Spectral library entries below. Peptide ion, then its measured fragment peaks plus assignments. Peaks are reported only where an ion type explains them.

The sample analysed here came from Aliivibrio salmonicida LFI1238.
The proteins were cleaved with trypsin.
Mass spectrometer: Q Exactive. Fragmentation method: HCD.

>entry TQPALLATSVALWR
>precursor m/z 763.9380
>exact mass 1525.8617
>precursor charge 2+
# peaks
141.102 (0.333) = internal PA-CO
143.118 (0.058) = internal VA-CO
157.133 (0.081) = internal AL-CO
158.092 (0.044) = y1-NH3
159.091 (0.048) = immonium W
169.097 (1.000) = internal PA
171.113 (0.035) = internal VA
175.119 (0.285) = y1
185.128 (0.078) = internal AL
199.180 (0.098) = internal LL-CO
202.118 (0.069) = a2
212.103 (0.119) = b2-H2O
213.087 (0.044) = b2-NH3
227.175 (0.055) = internal LL
230.113 (0.781) = b2
282.181 (0.843) = internal PAL
298.212 (0.038) = internal ALL
327.165 (0.052) = b3
344.171 (0.054) = y2-NH3
361.198 (0.099) = y2
380.192 (0.043) = b4-H2O
395.265 (0.204) = internal PALL
398.203 (0.068) = b4
457.254 (0.025) = y3-NH3
466.302 (0.093) = internal PALLA
474.282 (0.083) = y3
493.277 (0.039) = b5-H2O
511.286 (0.037) = b5
545.320 (0.127) = y4
567.351 (0.040) = internal PALLAT
606.362 (0.029) = b6-H2O
644.388 (0.097) = y5
649.384 (0.056) = y12++
731.419 (0.223) = y6
832.467 (0.503) = y7
885.494 (0.059) = y8-H2O
903.504 (0.782) = y8
1016.588 (0.543) = y9
1129.673 (0.231) = y10
1200.710 (0.108) = y11
1297.763 (0.620) = y12
Confidence in the match: 99%

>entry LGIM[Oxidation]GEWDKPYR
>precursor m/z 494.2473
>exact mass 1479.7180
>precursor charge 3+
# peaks
104.053 (0.095) = immonium M
112.087 (0.093) = immonium R-NH3
136.076 (0.516) = immonium Y
143.118 (0.703) = a2
158.093 (0.160) = y1-NH3
159.091 (0.285) = immonium W
171.113 (0.494) = b2
175.119 (1.000) = y1
318.148 (0.131) = internal GIM[Oxidation]
334.107 (0.085) = internal M[Oxidation]GE
338.182 (0.079) = y2
432.722 (0.081) = y6++
435.235 (0.609) = y3
525.754 (0.215) = y8++
563.329 (0.479) = y4
567.272 (0.387) = y9-CH4SO++
599.271 (0.367) = y9++
652.325 (0.274) = y11-CH4SO++
678.355 (0.252) = y5
684.323 (0.276) = y11++
864.437 (0.227) = y6
1050.503 (0.175) = y8
Confidence in the match: 99%

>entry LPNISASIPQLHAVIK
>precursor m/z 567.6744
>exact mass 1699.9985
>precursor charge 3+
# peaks
129.102 (0.202) = y1-H2O
130.086 (0.184) = y1-NH3
131.082 (0.035) = internal SA-CO
147.113 (0.323) = y1
159.076 (0.075) = internal SA
173.128 (0.120) = internal IS-CO
183.113 (0.055) = internal IS-H2O
183.149 (0.172) = a2
184.108 (0.075) = internal PN-CO
198.124 (0.060) = internal PQ-CO
200.139 (0.315) = internal NI-CO
201.123 (0.055) = internal IS
209.103 (0.090) = internal HA
211.144 (0.162) = b2
212.103 (0.723) = internal PN
226.119 (0.304) = internal PQ
228.098 (0.162) = internal SAS-H2O
228.134 (0.154) = internal NI
246.108 (0.164) = internal SAS
251.150 (0.050) = internal LH
260.197 (0.152) = y2
284.184 (0.046) = y5++
297.155 (0.055) = internal NIS-H2O
297.192 (0.107) = a3
307.177 (0.042) = b3-H2O
308.172 (0.109) = internal HAV
315.166 (0.032) = internal NIS
322.187 (0.066) = internal LHA
325.187 (0.537) = b3
339.203 (0.094) = internal IPQ
359.192 (0.055) = internal ISAS
359.265 (0.063) = y3
396.243 (0.052) = y7-NH3++
410.276 (0.137) = a4
412.219 (0.081) = internal PNIS
421.256 (0.141) = internal LHAV
430.302 (0.158) = y4
438.271 (0.118) = b4
453.282 (1.000) = y8++
476.262 (0.075) = internal PQLH
483.257 (0.072) = internal PNISA
507.292 (0.100) = b5-H2O
509.824 (0.033) = y9++
525.305 (0.050) = b5
529.979 (0.123) = y15+++
547.299 (0.204) = internal PQLHA
570.288 (0.112) = internal PNISAS
596.340 (0.064) = b6
632.374 (0.082) = y12++
646.367 (0.359) = internal PQLHAV
655.378 (0.050) = a7
665.362 (0.224) = b7-H2O
680.445 (0.277) = y6
683.372 (0.143) = b7
778.448 (0.058) = b8-H2O
779.436 (0.038) = b8-NH3
791.478 (0.048) = y7-NH3
796.460 (0.039) = b8
808.503 (0.135) = y7
905.556 (0.996) = y8
1105.674 (0.052) = y10
1176.706 (0.033) = y11
1263.741 (0.072) = y12
Confidence in the match: 98%

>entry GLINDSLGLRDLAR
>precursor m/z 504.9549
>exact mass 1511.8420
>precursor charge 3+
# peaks
112.087 (0.066) = immonium R-NH3
143.118 (0.981) = a2
157.133 (0.087) = internal LA-CO
158.092 (0.090) = y1-NH3
171.113 (0.290) = b2
173.128 (0.135) = internal SL-CO
175.119 (0.526) = y1
183.113 (0.107) = internal SL-H2O
185.128 (0.052) = internal LA
199.180 (0.186) = internal LI-CO
200.139 (0.051) = internal IN-CO
201.123 (0.242) = internal SL
227.175 (0.103) = internal LI
228.134 (0.100) = internal IN
229.118 (0.039) = internal DL
230.077 (0.093) = internal ND
240.134 (0.036) = internal SLG-H2O
258.145 (0.062) = internal SLG
284.197 (0.037) = b3
300.156 (0.047) = internal DLA
359.240 (0.291) = y3
400.740 (0.064) = y7++
457.282 (0.053) = y8++
474.269 (0.041) = y4
500.798 (0.577) = y9++
558.312 (0.241) = y10++
606.821 (0.149) = y11-NH3++
615.333 (1.000) = y11++
663.363 (0.048) = y12-NH3++
671.875 (0.640) = y12++
783.447 (0.118) = y7-NH3
Confidence in the match: 99%

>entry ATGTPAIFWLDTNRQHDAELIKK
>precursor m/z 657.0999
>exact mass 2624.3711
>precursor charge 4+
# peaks
212.103 (0.378) = b3-H2O
242.113 (0.108) = internal TGT-H2O
242.186 (0.143) = internal IK
252.134 (0.104) = internal TPA-H2O
257.197 (0.158) = y2-H2O
260.124 (0.104) = internal TGT
270.145 (0.095) = internal TPA
275.207 (0.539) = y2
282.181 (0.752) = internal PAI
303.166 (0.078) = a4
306.160 (0.111) = internal FW-CO
313.150 (0.171) = b4-H2O
314.171 (0.067) = internal AEL
327.166 (0.190) = internal GTPA
331.161 (0.249) = b4
334.155 (0.197) = internal FW
388.291 (0.150) = y3
429.249 (0.190) = internal PAIF
481.241 (0.108) = b6-H2O
501.375 (0.147) = y4
594.324 (0.121) = b7-H2O
615.328 (0.104) = internal PAIFW
672.021 (0.093) = y16+++
701.455 (0.324) = y6
709.716 (0.065) = y17+++
710.049 (0.129) = y17+++ isotope
726.900 (0.344) = y12++
741.392 (0.093) = b8-H2O
765.745 (0.507) = y19+++
775.906 (0.064) = y13-NH3++
784.412 (0.540) = y13++
816.481 (0.105) = y7
840.954 (0.608) = y14++
925.486 (0.122) = y15-NH3++
927.473 (0.091) = b9-H2O
933.994 (0.686) = y15++
998.524 (0.079) = y16-H2O++
999.021 (0.119) = y16-NH3++
1007.528 (1.000) = y16++
1055.557 (0.075) = y17-NH3++
1064.070 (0.404) = y17++
1099.589 (0.250) = y18++
1148.114 (0.157) = y19++
1148.617 (0.277) = y19++ isotope
Confidence in the match: 99%